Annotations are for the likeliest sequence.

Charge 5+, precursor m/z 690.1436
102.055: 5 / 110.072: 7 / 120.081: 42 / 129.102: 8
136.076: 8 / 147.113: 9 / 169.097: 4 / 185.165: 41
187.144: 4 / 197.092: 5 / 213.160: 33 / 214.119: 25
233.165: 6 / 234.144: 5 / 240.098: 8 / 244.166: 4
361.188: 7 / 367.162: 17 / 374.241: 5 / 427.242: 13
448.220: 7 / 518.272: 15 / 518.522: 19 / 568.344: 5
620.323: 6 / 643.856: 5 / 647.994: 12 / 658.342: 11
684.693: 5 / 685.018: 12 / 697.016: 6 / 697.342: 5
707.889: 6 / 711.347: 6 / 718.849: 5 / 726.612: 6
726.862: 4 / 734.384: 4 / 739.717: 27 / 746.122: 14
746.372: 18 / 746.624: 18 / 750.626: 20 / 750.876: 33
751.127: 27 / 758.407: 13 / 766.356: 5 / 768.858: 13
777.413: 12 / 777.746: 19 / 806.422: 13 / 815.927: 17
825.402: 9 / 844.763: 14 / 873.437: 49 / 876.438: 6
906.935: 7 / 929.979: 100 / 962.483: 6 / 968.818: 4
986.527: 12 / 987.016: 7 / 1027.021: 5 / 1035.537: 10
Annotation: 147.113 -> y1, 427.242 -> y6++, 987.016 -> y15++, 658.342 -> y15+++, 1035.537 -> y16++, 739.717 -> y17+++, 777.413 -> y18+++, 806.422 -> y19+++, 844.763 -> y20+++, 214.119 -> b2, 361.188 -> b3, 448.220 -> b4, 129.102 -> y1-H2O, 1027.021 -> y16-NH3++, 197.092 -> b2-NH3, 367.162 -> int(PPGD), 102.055 -> immonium E, 110.072 -> immonium H, 120.081 -> immonium F, 136.076 -> immonium Y, 777.746 -> y18+++ 13C
Peptide call: VNFSPPGDTN(deam)SLFPGTWYLERVDEQHRRK [0.80]; or VNFSPPGDTNSLFPGTWYLERVDEQHRRK as its M+1 isotope [0.10]
Observed mass: 3445.682 Da

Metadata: Species sampled: Homo sapiens. Recorded for this sample: method: Q Exactive, LC-MS/MS. Peptides were generated by digestion with trypsin. MS/MS fragmentation: HCD.